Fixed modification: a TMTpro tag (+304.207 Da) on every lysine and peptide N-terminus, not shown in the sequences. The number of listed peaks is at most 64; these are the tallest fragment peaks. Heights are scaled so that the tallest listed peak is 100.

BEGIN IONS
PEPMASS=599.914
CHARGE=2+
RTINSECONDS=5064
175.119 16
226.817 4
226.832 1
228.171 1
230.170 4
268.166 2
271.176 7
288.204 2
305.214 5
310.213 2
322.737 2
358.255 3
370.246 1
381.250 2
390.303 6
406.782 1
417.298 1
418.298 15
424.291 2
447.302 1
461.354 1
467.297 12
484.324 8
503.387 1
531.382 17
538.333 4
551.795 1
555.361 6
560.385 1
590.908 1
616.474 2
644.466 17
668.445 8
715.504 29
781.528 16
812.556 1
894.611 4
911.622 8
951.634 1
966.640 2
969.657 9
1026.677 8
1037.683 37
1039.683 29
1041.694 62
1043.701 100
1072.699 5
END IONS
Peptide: LLIAPVLR (99%)
Mods: only the fixed ones
Formula: C51[13C]7H104N12[15N]2O12
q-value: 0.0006
Marked peaks: 175.119 (y1+ +R), 288.204 (y2+ +L), 484.324 (y4+ +PV), 555.361 (y5+ +A), 668.445 (y6+ +I), 781.528 (y7+ +L), 418.298 (b1+ +L), 531.382 (b2+ +L), 644.466 (b3+ +I), 715.504 (b4+ +A), 812.556 (b5+ +P), 911.622 (b6+ +V), 271.176 (y2-NH3+), 370.246 (y3-NH3+), 467.297 (y4-NH3+), 538.333 (y5-NH3+), 390.303 (a1+), 503.387 (a2+), 616.474 (a3+), 590.908 (precursor-H2O++), 268.166 (internal APV), 310.213 (internal PVL), 381.250 (internal IAPV), 305.214 (cleaved tag)

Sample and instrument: Peptides were generated by digestion with trypsin. The data come from Orbitrap Fusion Lumos.